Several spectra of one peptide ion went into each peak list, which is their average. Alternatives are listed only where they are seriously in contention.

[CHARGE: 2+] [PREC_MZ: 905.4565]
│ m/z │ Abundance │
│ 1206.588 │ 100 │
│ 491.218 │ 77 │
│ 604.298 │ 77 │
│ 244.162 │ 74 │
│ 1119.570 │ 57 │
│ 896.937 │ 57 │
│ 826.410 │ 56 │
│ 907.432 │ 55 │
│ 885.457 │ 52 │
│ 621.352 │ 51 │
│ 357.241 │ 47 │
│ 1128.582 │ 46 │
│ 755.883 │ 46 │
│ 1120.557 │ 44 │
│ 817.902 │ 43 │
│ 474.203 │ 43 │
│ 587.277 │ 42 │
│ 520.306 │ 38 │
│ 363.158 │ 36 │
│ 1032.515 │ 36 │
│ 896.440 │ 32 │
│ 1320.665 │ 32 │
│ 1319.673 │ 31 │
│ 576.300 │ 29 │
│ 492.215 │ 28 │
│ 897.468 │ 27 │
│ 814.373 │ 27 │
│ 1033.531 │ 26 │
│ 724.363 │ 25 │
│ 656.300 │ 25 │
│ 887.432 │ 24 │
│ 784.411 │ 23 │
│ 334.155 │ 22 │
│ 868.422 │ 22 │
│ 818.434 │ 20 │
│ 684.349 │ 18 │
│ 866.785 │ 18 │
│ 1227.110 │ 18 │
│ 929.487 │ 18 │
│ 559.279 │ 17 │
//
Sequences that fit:
  SAFGQLSSFTYTYLPK: very high, 99%
Modifications: none
Intensity explained: 66%
Backbone bonds with an ion: 11 of 15
Peaks accounted for:
y2	244.16
y3	357.24
b4	363.16
b5	491.22
b5 isotope	492.22
y4	520.31
a6	576.30
b6-NH3	587.28
b6	604.30
y5	621.35
y12++	724.36
y6	784.41
y14-NH3++	817.90
y14++	826.41
y7-NH3	868.42
y7	885.46
prec-H2O++	896.44
prec-NH3++	896.94
y8	1032.52
y8 isotope	1033.53
y10	1206.59
y11	1319.67
y11 isotope	1320.67

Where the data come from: The sample was sourced from Zea mays. The method of fragmentation was CID.